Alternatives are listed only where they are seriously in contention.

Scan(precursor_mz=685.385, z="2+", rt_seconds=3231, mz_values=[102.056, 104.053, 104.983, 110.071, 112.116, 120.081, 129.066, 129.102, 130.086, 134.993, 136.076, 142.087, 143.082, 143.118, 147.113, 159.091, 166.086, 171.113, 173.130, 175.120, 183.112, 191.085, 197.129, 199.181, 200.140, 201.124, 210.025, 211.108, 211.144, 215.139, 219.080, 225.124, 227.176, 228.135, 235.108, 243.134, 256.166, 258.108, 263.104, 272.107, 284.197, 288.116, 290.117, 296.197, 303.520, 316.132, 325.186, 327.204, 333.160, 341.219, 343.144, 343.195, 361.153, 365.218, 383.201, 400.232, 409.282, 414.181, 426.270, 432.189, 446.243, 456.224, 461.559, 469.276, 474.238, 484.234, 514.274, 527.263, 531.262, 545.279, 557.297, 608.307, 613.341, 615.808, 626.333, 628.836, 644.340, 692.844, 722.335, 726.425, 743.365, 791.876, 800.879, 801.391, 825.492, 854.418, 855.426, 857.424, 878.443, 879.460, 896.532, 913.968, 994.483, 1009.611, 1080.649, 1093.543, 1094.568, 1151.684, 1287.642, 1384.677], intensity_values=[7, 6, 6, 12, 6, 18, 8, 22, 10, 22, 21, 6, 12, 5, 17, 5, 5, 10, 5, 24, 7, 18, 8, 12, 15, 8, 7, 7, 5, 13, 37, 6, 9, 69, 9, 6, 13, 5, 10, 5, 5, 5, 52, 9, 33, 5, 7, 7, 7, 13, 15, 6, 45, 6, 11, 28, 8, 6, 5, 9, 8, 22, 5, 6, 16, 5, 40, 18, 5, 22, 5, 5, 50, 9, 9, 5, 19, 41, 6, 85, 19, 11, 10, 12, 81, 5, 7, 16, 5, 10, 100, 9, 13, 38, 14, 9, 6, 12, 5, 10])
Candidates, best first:
1) SMAALAVIVNPQR: 0.99
Calculated monoisotopic mass: 1368.7548 Da; Intensity explained: 54%; Observed mass: 1368.755 Da
Peak identities: 175.120 is y1 +R | 400.232 is y3 +PQ | 514.274 is y4 +N | 613.341 is y5 +V | 726.425 is y6 +I | 825.492 is y7 +V | 896.532 is y8 +A | 1009.611 is y9 +L | 1080.649 is y10 +A | 1151.684 is y11 +A | 219.080 is b2 +SM | 290.117 is b3 +A | 361.153 is b4 +A | 474.238 is b5 +L | 545.279 is b6 +A | 644.340 is b7 +V | 383.201 is y3-17 | 272.107 is b3-18 | 343.144 is b4-18 | 456.224 is b5-18 | 527.263 is b6-18 | 626.333 is b7-18 | 191.085 is a2 | 333.160 is a4 | 446.243 is a5 | 143.082 is internal-AA | 143.118 is internal-AV-28 | 171.113 is internal-AV | 256.166 is internal-AAL | 284.197 is internal-LAV | 327.204 is internal-IVN | 426.270 is internal-VIVN | 104.053 is M immonium
Probably mixed in: INIIDTPGHVDFTVEVER/3 at m/z 685.35, with 228.135 is b2 | 341.219 is b3 | 879.460 is y7 | 994.483 is y8 | 1384.677 is y12

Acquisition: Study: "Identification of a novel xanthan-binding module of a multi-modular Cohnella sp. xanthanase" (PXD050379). Derived from Cohnella sp. Conditions of this sample: strain: 56 VKM B-36720; genome: JAZDQE000000000; material: culture supernatant (secretome); extract: in-gel tryptic digest. Protease used: trypsin. Run on Q Exactive HF, fragmented with HCD.